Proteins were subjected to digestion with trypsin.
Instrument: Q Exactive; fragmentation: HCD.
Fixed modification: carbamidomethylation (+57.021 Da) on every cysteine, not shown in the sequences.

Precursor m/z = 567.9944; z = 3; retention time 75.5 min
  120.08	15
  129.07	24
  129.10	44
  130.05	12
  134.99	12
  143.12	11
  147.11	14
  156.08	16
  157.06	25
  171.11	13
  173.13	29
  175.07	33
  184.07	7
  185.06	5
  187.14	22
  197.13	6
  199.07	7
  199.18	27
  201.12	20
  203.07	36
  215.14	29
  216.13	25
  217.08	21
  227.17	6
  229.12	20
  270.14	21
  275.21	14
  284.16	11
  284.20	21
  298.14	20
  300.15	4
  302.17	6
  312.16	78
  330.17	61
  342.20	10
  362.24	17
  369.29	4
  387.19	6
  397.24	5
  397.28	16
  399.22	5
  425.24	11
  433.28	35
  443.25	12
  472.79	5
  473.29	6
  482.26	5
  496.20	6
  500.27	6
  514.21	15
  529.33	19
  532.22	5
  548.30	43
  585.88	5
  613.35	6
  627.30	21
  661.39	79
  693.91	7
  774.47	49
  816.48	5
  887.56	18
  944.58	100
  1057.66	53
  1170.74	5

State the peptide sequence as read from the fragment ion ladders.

A neutral mass of 1700.961 Da follows from the precursor at m/z 567.9944 with charge 3+.

With water plus a proton (19.018) as the starting point, the y ladder from the C-terminus reads:
y1 147.11: +128.09 = K
y2 275.21: +128.10 = K
y3 362.24: +87.03 = S
y4 433.28: +71.04 = A
y5 548.30: +115.02 = D
y6 661.39: +113.09 = L/I
y7 774.47: +113.08 = L/I
y8 887.56: +113.09 = L/I
y9 944.58: +57.02 = G
y10 1057.66: +113.08 = L/I
y11 1170.74: +113.08 = L/I
From the final y ion to the full peptide (MH+): 531.23 = a stretch of undetermined residues

b ladder, read from the N-terminal end, beginning with a proton (1.007):
b2 203.07: +202.06 = a gap consistent with A + M, or D + S
b(n) 532.22: +329.15 = a stretch of undetermined residues

These singly charged ions give only part of the sequence: (202.06 Da)(329.15 Da)LLGLLLDASKK. Mass does not tell L from I, so L stands for either.

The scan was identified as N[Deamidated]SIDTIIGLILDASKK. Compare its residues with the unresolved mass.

N[Deamidated]S accounts for the 202.06 gap (calc. 202.059).
IDT accounts for the 329.15 gap (calc. 329.159).
Its calculated mass is 1700.956 Da, and the precursor gives 1700.961.

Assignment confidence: almost certain
Interpreted peaks: 944.58 = y9+ | 661.39 = y6+ | 312.16 = IDT-H2O internal | 330.17 = IDT internal | 1057.66 = y10+ | 774.47 = y7+ | 129.10 = y1-H2O+ | 548.30 = y5+ | 203.07 = b2+ | 433.28 = y4+ | 175.07 = a2+ | 173.13 = SI-CO internal | 215.14 = TI internal | 199.18 = II-CO internal | 216.13 = SK internal | 187.14 = TI-CO internal | 284.20 = IIG internal | 627.30 = b6-H2O+ | 217.08 = DT internal | 298.14 = b3-H2O+ | 229.12 = ID internal | 201.12 = SI internal | 529.33 = y10++ | 887.56 = y8+ | 362.24 = y3+ | 397.28 = IIGL internal | 514.21 = b5-H2O+ | 275.21 = y2+ | 147.11 = y1+ | 171.11 = IG internal | 443.25 = IDTI internal | 143.12 = IG-CO internal | 342.20 = ILD internal | 693.91 = y13++ | 199.07 = DT-H2O internal | 387.19 = LDAS internal | 197.13 = TI-H2O internal | 227.17 = II internal | 473.29 = y9++ iso1 | 472.79 = y9++ | 532.22 = b5+ | 1170.74 = y11+ | 585.88 = y11++ | 185.06 = b2-H2O+ | 300.15 = LDA internal